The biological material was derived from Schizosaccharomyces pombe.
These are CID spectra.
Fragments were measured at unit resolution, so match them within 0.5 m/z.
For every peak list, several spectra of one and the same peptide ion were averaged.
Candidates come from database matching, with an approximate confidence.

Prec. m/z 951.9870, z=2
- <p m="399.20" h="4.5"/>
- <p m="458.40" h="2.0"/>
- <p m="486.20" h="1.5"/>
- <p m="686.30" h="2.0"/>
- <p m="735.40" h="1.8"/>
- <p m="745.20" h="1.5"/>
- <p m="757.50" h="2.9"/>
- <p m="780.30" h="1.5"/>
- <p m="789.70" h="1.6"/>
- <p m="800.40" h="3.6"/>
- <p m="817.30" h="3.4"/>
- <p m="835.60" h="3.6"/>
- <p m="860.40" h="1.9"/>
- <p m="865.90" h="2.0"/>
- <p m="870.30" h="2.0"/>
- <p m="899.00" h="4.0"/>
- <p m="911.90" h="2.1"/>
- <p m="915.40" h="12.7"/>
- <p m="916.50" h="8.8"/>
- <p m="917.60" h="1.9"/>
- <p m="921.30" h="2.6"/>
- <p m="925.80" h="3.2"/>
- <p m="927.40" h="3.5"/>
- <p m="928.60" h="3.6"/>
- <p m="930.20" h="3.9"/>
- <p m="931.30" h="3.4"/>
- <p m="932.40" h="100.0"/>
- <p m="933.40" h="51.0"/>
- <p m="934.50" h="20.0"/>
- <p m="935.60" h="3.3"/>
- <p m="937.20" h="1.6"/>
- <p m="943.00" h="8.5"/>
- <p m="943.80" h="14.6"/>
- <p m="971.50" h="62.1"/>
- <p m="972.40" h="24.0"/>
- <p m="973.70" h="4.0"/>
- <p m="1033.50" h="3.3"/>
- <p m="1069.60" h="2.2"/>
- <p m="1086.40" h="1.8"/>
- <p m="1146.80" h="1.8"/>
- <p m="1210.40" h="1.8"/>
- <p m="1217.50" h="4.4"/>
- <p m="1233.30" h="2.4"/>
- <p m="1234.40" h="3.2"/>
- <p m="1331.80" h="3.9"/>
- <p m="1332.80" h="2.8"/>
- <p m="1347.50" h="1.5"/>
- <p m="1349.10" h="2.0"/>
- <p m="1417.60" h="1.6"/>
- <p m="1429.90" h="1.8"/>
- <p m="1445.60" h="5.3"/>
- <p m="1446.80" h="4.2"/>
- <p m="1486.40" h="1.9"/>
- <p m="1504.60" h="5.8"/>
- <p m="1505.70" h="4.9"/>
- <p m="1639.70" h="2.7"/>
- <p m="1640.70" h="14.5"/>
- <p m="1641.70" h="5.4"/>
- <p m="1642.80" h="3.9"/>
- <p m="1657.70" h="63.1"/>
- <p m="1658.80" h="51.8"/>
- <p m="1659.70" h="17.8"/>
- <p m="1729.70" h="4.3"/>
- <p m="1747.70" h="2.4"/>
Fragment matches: b3 at 399.20; y6 at 686.30; y7 at 757.50; b7-NH3 at 800.40; y8 at 870.30; b8-NH3 at 915.40; b8-NH3 13C at 916.50; b8 at 932.40; b8 13C at 933.40; parent-H2O(2+) at 943.00; parent-NH3(2+) at 943.80; y9 at 971.50; y9 13C at 972.40; b9 at 1033.50; b11 at 1217.50; y11 at 1233.30; b12 at 1331.80; b12 13C at 1332.80; b13 at 1445.60; y14 at 1504.60; y14 13C at 1505.70; b15-H2O at 1639.70; b15-NH3 at 1640.70; b15-NH3 13C at 1641.70; b15 at 1657.70; b15 13C at 1658.80; y16-NH3 at 1729.70
Best match: RIESAIFDTLANNPDAR
Probability: 99%
Other possibilities: none found
Elemental formula: C81H131N25O28
Calculated mass: 1901.9595 Da
Matched intensity: 79%
Bond coverage: 9 of 16
Protein: Isocitrate dehydrogenase [NAD] subunit 2, mitochondrial (idh2, Q9USP8)
Residues: 341-357
Residues whose order the peaks leave open: R1-E3, S4-I6, F7-D8, P14-D15, A16-R17